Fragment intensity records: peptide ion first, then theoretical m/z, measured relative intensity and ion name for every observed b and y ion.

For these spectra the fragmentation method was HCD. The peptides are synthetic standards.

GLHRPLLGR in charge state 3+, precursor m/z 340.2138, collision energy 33
171.11	4	b2
175.12	35	y1
232.14	15	y2
232.64	3	b4++
278.18	5	y5++
281.17	1	b5++
308.17	3	b3
337.71	2	b6++
345.22	24	y3
356.23	28	y6++
424.76	100	y7++
458.31	13	y4
464.27	3	b4
481.31	3	y8++
555.36	81	y5
674.41	6	b6

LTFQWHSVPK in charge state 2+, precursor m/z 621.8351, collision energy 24
147.11	11	y1
215.14	22	b2
244.17	100	y2
430.27	17	y4
490.27	11	b4
514.77	78	y8++
565.29	39	y9++
567.32	22	y5
753.40	33	y6
813.40	11	b6
881.46	28	y7
900.44	11	b7
999.50	44	b8
1028.53	33	y8

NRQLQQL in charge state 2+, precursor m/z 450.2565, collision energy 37
132.10	35	y1
256.65	3	b4++
260.16	4	y2
271.15	51	b2
320.68	2	b5++
399.21	100	b3
512.29	79	b4
640.35	66	b5
768.41	9	b6

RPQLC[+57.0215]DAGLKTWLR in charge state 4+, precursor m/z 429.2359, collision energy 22
175.12	4	y1
191.61	7	b3++
248.16	4	b4++
254.16	49	b2
288.20	2	y2
315.53	2	y8+++
328.17	5	b5++
352.22	5	y5++
382.22	46	b3
385.68	7	b6++
407.21	16	y10+++
408.76	3	y6++
421.20	4	b7++
437.27	47	y7++
444.91	5	y11+++
472.79	42	y8++
474.28	4	y3
476.25	1	b12+++
487.59	2	y12+++
495.30	33	b4
530.30	100	y9++
575.33	11	y4
610.32	67	y10++
655.33	3	b5
666.86	11	y11++
703.42	5	y5
770.36	7	b6
873.53	1	y7

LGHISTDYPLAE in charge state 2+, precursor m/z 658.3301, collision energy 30
148.06	31	y1
219.10	50	y2
308.17	12	b3
332.18	3	y3
362.68	2	b7++
421.26	8	b4
429.23	28	y4
444.22	13	b8++
492.74	44	b9++
508.29	4	b5
549.28	5	b10++
592.30	2	y5
601.79	1	y11++
609.34	3	b6
724.36	20	b7
887.43	100	b8
984.48	6	b9
1097.56	19	b10
1168.60	3	b11